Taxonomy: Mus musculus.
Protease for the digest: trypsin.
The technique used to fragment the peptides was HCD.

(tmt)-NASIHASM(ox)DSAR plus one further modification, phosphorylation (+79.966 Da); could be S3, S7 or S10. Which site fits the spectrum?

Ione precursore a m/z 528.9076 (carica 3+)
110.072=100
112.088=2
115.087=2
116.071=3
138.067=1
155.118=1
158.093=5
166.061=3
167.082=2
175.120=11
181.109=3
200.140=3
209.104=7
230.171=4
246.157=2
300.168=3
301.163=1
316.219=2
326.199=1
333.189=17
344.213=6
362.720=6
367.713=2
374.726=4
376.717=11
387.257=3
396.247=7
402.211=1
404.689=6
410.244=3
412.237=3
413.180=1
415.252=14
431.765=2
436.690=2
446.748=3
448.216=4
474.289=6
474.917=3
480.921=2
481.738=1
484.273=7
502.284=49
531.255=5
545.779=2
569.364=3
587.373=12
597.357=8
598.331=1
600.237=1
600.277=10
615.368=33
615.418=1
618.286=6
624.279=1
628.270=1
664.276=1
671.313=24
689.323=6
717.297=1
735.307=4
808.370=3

(tmt)-NASIHAS(ph)M(ox)DSAR, modified at S7. Putting the modification on S7 matches y3 at 333.189 and y4 at 448.216; putting it on S10 does not. S7, not S3, is consistent with b5++ at 376.717, b3 at 502.284 and b4 at 615.368.

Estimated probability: 0.99
Annotation: 110.072 is immonium H, 112.088 is immonium R-NH3, 158.093 is y1-NH3, 175.120 is y1, 181.109 is int. HA-CO, 209.104 is int. HA, 230.171 is cleaved tag, 246.157 is y2, 316.219 is a1, 333.189 is y3, 344.213 is b1, 367.713 is b5-H2O++, 376.717 is b5++, 387.257 is a2, 412.237 is b6++, 415.252 is b2, 436.690 is y8-H3PO4++, 446.748 is b7-H3PO4++, 448.216 is y4, 474.289 is a3, 484.273 is b3-H2O, 502.284 is b3, 531.255 is y5-CH4SO, 587.373 is a4, 597.357 is b4-H2O, 615.368 is b4, 664.276 is y6-H3PO4, 735.307 is y7-H3PO4